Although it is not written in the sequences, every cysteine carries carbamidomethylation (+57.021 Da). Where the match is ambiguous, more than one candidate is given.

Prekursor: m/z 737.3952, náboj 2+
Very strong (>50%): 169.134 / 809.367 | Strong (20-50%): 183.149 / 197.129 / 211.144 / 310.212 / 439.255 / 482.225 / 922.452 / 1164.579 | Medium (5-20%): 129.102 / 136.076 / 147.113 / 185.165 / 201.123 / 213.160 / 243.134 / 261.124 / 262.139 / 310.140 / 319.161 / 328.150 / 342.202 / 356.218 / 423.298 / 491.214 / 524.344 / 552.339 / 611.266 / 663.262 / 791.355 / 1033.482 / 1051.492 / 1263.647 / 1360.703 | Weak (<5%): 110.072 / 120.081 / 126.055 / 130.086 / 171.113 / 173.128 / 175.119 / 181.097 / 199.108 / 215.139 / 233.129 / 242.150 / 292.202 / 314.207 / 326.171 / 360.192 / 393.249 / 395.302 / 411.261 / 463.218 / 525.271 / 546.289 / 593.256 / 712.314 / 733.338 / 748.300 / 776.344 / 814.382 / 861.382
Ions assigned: y1 (147.113) | y2 (262.139) | y3 (319.161) | y4 (482.225) | y5 (611.266) | y6 (712.314) | y7 (809.367) | y8 (922.452) | y9 (1051.492) | y10 (1164.579) | y11 (1263.647) | y12 (1360.703) | b2 (211.144) | b3 (310.212) | b4 (423.298) | b5 (552.339) | y1-H2O (129.102) | y1-NH3 (130.086) | y5-H2O (593.256) | y7-H2O (791.355) | y9-H2O (1033.482) | b3-H2O (292.202) | a2 (183.149) | a4 (395.302) | a5 (524.344) | int(PV-CO) (169.134) | int(PT-CO) (171.113) | int(PT-H2O) (181.097) | int(VL-CO) (185.165) | int(PV) (197.129) | int(PT) (199.108) | int(VL) (213.160) | int(LE-CO) (215.139) | int(LE) (243.134) | int(PTE-H2O) (310.140) | int(PTE) (328.150) | int(VLE) (342.202) | int(LEI) (356.218) | int(PVLE) (439.255) | int(PTEY) (491.214) | int(PTEYGD) (663.262) | imm Y (136.076)
Candidates: {"IPVLEIPTEYGDK": "99%"}
PTMs: none

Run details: Species listed for the study: Spodoptera frugiperda and Trichoplusia ni. Conditions of this sample: strain: Sf21; material: cells; extract: tryptic peptides, high pH reversed-phase prefractionated; method: MaxQuant Andromeda peak list, HCD FTMS. Proteins were digested with trypsin. Peaks come from MaxQuant's processed lists, in which most multiply charged fragments are given as 1+.